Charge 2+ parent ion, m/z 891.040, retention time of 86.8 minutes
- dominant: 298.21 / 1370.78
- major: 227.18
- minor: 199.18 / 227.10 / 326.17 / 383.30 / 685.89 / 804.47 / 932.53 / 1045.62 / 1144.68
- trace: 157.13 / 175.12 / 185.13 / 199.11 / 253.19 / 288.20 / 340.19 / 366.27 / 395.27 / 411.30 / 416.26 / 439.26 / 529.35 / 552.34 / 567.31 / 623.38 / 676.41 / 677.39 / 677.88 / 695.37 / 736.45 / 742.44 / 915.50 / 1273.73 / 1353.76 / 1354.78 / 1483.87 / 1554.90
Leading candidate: LLALPEVLQQFIQLR, probability 99%
Theoretical neutral mass: 1780.0611 Da
Species: Photorhabdus laumondii
Observed mass: 1780.065 Da
Order not fixed by the main ion series: none
Annotation: internal LA-CO at 157.13 | y1 at 175.12 | internal LA at 185.13 | internal PE-CO at 199.11 | a2 at 199.18 | internal PE at 227.10 | b2 at 227.18 | y2 at 288.20 | b3 at 298.21 | internal PEV at 326.17 | internal LPE at 340.19 | internal LALP at 395.27 | y3 at 416.26 | internal LPEV at 439.26 | y4 at 529.35 | internal PEVLQ at 567.31 | y5 at 676.41 | y11++ at 685.89 | internal PEVLQQ at 695.37 | b7 at 736.45 | y12++ at 742.44 | y6 at 804.47 | y7-NH3 at 915.50 | y7 at 932.53 | y8 at 1045.62 | y9 at 1144.68 | y10 at 1273.73 | y11-NH3 at 1353.76 | y11-NH3 M+1 at 1354.78 | y11 at 1370.78 | y12 at 1483.87 | y13 at 1554.90

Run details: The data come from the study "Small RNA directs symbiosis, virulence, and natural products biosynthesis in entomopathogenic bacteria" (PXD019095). Sample: Photorhabdus laumondii. Enzyme: trypsin. Instrument = Q Exactive.